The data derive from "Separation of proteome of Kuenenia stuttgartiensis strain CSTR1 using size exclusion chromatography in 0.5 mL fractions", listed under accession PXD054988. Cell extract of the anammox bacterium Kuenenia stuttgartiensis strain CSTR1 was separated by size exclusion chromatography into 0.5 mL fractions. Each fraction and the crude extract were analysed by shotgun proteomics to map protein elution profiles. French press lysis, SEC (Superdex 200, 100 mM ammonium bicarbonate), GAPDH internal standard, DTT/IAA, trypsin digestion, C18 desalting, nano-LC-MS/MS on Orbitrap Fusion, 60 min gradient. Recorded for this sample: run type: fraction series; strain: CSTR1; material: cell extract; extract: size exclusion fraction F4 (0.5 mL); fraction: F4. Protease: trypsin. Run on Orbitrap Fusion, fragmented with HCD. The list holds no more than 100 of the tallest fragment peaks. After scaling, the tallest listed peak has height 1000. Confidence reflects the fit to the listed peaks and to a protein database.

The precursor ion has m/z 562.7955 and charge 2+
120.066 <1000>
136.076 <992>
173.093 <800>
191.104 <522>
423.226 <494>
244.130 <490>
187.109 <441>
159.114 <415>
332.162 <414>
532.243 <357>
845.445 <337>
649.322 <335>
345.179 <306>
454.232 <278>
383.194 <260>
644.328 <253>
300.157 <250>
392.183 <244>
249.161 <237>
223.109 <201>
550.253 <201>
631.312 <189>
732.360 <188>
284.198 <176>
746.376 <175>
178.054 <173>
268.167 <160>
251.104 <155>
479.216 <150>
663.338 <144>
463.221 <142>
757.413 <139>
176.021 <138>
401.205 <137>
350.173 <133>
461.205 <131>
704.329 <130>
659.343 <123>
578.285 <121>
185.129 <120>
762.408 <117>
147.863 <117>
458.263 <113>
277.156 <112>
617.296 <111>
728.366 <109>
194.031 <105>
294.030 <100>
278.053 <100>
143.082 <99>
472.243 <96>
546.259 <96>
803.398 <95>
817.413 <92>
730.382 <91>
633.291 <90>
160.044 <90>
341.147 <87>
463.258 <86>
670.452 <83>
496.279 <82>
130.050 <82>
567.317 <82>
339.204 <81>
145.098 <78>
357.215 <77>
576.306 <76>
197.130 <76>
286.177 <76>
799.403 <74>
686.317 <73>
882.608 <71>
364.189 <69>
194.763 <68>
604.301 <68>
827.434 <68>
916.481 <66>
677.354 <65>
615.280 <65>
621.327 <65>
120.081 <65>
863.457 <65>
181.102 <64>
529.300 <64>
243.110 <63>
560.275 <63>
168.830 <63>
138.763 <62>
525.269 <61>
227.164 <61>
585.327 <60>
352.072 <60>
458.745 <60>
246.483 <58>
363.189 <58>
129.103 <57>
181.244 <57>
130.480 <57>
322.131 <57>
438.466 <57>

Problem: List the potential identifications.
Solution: VSYLDALTAAT, almost certain

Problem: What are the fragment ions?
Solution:
* 120.07 = y1
* 136.08 = imm(Y)
* 143.08 = internal-AA
* 159.11 = a2
* 173.09 = y2-18
* 185.13 = internal-AL
* 187.11 = b2
* 191.10 = y2
* 223.11 = internal-SY-28
* 244.13 = y3-18
* 249.16 = internal-YL-28
* 251.10 = internal-SY
* 268.17 = internal-ALT-18
* 277.16 = internal-YL
* 286.18 = internal-ALT
* 300.16 = internal-LDA
* 332.16 = b3-18
* 345.18 = y4-18
* 350.17 = b3
* 357.22 = internal-ALTA
* 363.19 = y4
* 364.19 = internal-SYL
* 392.18 = internal-YLD
* 401.21 = internal-DALT
* 458.26 = y5-18
* 463.22 = internal-YLDA
* 463.26 = b4
* 479.22 = internal-SYLD
* 529.30 = y6-18
* 560.28 = b5-18
* 578.29 = b5
* 621.33 = a6
* 631.31 = b6-18
* 644.33 = y7-18
* 649.32 = b6
* 757.41 = y8-18
* 762.41 = b7
* 845.45 = b8-18
* 863.46 = b8
* 916.48 = b9-18

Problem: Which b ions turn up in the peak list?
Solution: b2, b3, b4, b5, b6, b7 and b8.